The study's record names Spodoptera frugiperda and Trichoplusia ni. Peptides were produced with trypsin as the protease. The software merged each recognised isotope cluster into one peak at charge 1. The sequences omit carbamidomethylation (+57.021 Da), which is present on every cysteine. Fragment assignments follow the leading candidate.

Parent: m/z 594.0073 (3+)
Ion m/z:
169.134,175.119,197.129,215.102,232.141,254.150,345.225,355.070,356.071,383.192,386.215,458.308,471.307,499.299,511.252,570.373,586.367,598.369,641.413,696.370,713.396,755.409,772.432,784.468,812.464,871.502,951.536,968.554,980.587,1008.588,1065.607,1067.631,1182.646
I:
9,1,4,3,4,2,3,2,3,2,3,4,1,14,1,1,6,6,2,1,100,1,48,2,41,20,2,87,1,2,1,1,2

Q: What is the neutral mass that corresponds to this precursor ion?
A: From (m/z − 1.00728) × 3 we get 1779.000 Da.

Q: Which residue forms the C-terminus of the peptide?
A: Arginine, i.e. R.

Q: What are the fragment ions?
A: 175.12 is y1 +R, 232.14 is y2 +G, 345.23 is y3 +L, 458.31 is y4 +L, 586.37 is y5 +Q, 772.43 is y7 +GE, 871.50 is y8 +V, 968.55 is y9 +P, 1067.63 is y10 +V, 1182.65 is y11 +D, 386.22 is b4, 499.30 is b5 +I, 598.37 is b6 +V, 713.40 is b7 +D, 812.46 is b8 +V, 1008.59 is b10 +PV, 1065.61 is b11 +G, 755.41 is y7-NH3, 951.54 is y9-NH3, 696.37 is b7-NH3, 471.31 is a5, 570.37 is a6, 784.47 is a8, 980.59 is a10, 169.13 is internal VP-CO, 197.13 is internal VP, 215.10 is internal VD, 254.15 is internal PVG, 383.19 is internal PVGE, 511.25 is internal PVGEQ

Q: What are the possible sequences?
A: RTGAIVDVPVGEQLLGR
Reliability: secure